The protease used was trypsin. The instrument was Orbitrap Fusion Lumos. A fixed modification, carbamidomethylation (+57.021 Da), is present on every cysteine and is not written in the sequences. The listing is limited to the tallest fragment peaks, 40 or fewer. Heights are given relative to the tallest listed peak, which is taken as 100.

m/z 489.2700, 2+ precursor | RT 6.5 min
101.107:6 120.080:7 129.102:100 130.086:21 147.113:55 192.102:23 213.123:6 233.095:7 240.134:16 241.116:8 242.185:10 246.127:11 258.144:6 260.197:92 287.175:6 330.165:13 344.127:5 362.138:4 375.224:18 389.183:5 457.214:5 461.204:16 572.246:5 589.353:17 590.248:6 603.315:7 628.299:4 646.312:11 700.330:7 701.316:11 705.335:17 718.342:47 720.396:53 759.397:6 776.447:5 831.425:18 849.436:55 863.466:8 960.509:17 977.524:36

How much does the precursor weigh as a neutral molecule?
976.525 Da = 2 × (m/z − 1.00728).

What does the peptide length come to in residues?
Residue count: 8.

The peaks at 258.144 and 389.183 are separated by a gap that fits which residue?
For a gap of 131.039, the match is methionine (M), with residue mass 131.040.

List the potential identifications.
- KEMTLDLK - 0.99

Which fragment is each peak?
147.113	y1
260.197	y2
375.224	y3
589.353	y5
720.396	y6
849.436	y7
258.144	b2
389.183	b3
603.315	b5
718.342	b6
831.425	b7
129.102	y1-H2O
130.086	y1-NH3
242.185	y2-H2O
240.134	b2-H2O
241.116	b2-NH3
700.330	b6-H2O
701.316	b6-NH3
101.107	a1
233.095	internal-MT
330.165	internal-TLD
344.127	internal-EMT-H2O
362.138	internal-EMT
461.204	internal-MTLD